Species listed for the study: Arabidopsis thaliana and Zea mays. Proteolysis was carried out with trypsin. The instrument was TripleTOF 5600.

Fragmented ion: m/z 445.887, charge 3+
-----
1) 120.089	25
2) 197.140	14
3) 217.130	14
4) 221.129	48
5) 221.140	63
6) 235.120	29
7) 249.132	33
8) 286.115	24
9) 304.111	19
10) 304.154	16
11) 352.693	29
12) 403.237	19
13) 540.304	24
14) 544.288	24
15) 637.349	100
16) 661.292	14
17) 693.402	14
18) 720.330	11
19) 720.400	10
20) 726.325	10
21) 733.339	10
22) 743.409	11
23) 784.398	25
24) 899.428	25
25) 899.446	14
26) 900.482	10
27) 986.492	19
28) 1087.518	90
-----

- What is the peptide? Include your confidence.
  1. TFTSDFPHVER, 99%

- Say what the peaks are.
  637.349 y5; 1087.518 y9; 221.129 a2; 249.132 b2; 235.120 internal PH; 784.398 y6; 899.428 y7; 540.304 y4; 544.288 y9^2; 403.237 y3; 986.492 y8; 304.154 y2

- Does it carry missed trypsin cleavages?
  It has none.

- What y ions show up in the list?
  y2, y3, y4, y5, y6, y7, y8 and y9.